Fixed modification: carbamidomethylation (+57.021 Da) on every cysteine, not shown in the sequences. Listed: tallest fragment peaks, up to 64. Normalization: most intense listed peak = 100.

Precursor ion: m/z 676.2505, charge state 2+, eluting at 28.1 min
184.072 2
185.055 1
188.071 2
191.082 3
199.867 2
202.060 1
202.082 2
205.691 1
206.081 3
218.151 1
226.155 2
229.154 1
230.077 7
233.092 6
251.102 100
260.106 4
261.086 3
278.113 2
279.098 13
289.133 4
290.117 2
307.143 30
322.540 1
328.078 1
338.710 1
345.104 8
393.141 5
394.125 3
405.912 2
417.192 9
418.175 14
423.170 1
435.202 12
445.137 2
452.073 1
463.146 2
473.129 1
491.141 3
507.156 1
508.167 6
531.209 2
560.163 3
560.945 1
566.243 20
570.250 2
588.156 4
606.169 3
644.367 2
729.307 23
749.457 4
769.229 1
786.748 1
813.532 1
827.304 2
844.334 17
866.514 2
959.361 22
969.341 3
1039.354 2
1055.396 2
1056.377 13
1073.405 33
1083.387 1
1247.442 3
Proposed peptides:
  DYNDDYMQCK	0.99
Modified residues: only the fixed ones | Mass error: +0.6 ppm | Intensity explained: 84% | Cleavages seen: 7 of 9 | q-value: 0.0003 | Source protein: NADH-ubiquinone oxidoreductase (CTHT_0010950, G0S0R3) | Protein positions: 49-58 | Species: Chaetomium thermophilum | Neutral mass: 1350.486 Da | Residues the ladder does not order: D1-Y2, C9-K10
Peaks accounted for: internal-ND-CO = 202.082 | internal-ND = 230.077 | a2 = 251.102 | internal-MQ = 260.106 | b2-H2O = 261.086 | internal-YN = 278.113 | b2 = 279.098 | y2-H2O = 289.133 | y2-NH3 = 290.117 | y2 = 307.143 | internal-NDD = 345.104 | b3 = 393.141 | internal-DDY = 394.125 | y3-H2O = 417.192 | y3-NH3 = 418.175 | internal-YMQ = 423.170 | y3 = 435.202 | b4-NH3 = 491.141 | b4 = 508.167 | y4 = 566.243 | b5-NH3 = 606.169 | y5 = 729.307 | b6-NH3 = 769.229 | y6-NH3 = 827.304 | y6 = 844.334 | y7 = 959.361 | y8-H2O = 1055.396 | y8-NH3 = 1056.377 | y8 = 1073.405

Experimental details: Sample: Thermochaetoides thermophila. Experimental condition: material: purified mitochondrial complex I. Digested with trypsin. The measurements used Orbitrap Fusion Lumos as the mass spectrometer and HCD for fragmentation.